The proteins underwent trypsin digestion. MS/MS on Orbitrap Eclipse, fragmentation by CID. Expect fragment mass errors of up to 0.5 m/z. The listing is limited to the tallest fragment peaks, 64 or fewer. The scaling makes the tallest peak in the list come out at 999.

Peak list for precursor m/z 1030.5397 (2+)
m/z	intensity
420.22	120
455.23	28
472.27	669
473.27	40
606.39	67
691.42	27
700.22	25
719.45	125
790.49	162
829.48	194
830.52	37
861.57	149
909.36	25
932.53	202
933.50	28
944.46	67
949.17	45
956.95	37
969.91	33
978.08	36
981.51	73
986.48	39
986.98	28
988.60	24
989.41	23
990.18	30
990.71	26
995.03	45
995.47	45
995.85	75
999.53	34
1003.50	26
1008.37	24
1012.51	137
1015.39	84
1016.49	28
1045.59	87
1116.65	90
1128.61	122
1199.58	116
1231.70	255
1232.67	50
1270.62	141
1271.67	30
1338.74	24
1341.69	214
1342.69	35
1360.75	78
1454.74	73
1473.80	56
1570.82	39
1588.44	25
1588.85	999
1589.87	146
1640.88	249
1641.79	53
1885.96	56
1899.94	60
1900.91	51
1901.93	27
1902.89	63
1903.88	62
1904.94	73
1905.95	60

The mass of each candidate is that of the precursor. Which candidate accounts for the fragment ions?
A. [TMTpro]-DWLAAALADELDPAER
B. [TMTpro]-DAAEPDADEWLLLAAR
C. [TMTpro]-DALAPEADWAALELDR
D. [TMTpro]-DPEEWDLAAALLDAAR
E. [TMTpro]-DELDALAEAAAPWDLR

A fits best. Series b and y, matched ions: 24 for A, 4 for B, 3 for C, 3 for D and 6 for E.

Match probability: 99%
Marked peaks:
b12	1588.85
y4	472.27
b9	1231.70
y15	1640.88
y13	1341.69
b6	932.53
y7	829.48
b4	790.49
b5	861.57
b12 iso1	1589.87
y12	1270.62
b3	719.45
y10	1128.61
b1	420.22
y11	1199.58
b8	1116.65
b7	1045.59
y9	1015.39
b10	1360.75
y14	1454.74
y8	944.46
b2	606.39
b15	1885.96
b11	1473.80
y15 iso1	1641.79
b9 iso1	1232.67
y4 iso1	473.27
b12-H2O	1570.82
y7 iso1	830.52
y12 iso1	1271.67
b6 iso1	933.50
y9 iso1	1016.49
y4-NH3	455.23
a3	691.42